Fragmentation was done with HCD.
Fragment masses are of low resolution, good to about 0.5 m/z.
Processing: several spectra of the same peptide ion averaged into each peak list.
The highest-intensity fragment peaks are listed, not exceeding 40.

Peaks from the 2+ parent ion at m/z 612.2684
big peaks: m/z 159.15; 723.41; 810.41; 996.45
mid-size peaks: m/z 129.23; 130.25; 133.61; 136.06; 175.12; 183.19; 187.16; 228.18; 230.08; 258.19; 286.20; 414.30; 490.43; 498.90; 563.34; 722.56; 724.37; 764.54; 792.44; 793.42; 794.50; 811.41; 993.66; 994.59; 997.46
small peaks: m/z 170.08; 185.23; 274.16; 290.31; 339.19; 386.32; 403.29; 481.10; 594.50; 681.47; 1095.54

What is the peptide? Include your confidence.
GAVWSC[+57.0215]C[+57.0215]LDR (confidence 0.99)

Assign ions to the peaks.
129.23: b2, 159.15: Imm-W, 175.12: y1, 228.18: b3, 290.31: y2, 403.29: y3, 414.30: b4, 498.90: y7++, 563.34: y4, 723.41: y5, 724.37: y5 iso1, 792.44: y6-H2O, 810.41: y6, 811.41: y6 iso1, 996.45: y7, 997.46: y7 iso1, 1095.54: y8

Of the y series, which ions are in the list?
y1, y2, y3, y4, y5, y6, y7 and y8.

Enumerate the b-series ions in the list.
b2, b3 and b4.

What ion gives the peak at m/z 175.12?
The signal at m/z 175.12 is annotated y1: the last residue (R), charge 1+.